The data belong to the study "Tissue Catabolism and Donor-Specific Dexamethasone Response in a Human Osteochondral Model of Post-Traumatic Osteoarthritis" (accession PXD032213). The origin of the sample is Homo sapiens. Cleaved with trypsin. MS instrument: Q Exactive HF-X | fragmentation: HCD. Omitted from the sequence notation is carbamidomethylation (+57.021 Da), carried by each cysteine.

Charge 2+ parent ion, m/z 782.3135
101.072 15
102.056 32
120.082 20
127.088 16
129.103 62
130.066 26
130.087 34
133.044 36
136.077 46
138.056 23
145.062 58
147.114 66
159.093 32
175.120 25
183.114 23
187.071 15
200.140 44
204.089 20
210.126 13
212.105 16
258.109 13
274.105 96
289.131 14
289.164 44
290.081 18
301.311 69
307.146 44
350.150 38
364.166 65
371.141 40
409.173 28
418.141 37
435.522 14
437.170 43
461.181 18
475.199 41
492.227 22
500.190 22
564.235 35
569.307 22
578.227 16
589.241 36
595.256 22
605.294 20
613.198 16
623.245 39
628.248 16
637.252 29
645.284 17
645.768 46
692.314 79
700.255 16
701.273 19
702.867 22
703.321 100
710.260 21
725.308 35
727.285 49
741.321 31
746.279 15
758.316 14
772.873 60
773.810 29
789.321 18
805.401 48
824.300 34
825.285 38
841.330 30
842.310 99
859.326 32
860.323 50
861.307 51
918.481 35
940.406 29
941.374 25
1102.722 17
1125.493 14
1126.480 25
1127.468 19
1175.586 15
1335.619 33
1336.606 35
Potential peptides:
1) SGEYWVDPNQGCK and an aluminium ion in place of three protons (+23.958 Da), position not fixed by the fragments | 0.90
Protein: Collagen alpha-1(III) chain (COL3A1, P02461)
Organism: Homo sapiens
Fragment assignments: [(101.072, "Q immonium"), (102.056, "E immonium"), (129.103, "y1-H2O"), (130.087, "y1-NH3"), (133.044, "C(cam) immonium"), (136.077, "Y immonium"), (145.062, "b2"), (147.114, "y1"), (159.093, "W immonium"), (187.071, "internal GE"), (212.105, "internal PN"), (274.105, "b3"), (307.146, "y2"), (350.150, "internal YW"), (364.166, "y3"), (409.173, "a4"), (437.170, "b4"), (475.199, "y4-NH3"), (492.227, "y4"), (564.235, "y9^2"), (589.241, "y5-NH3"), (595.256, "a5"), (623.245, "b5"), (637.252, "y10-NH3^2"), (645.768, "y10^2"), (701.273, "y11-H2O^2"), (703.321, "y6"), (773.810, "prec-NH3^2"), (824.300, "y7-H2O"), (825.285, "y7-NH3"), (842.310, "y7"), (861.307, "b7"), (941.374, "y8"), (1127.468, "y9")]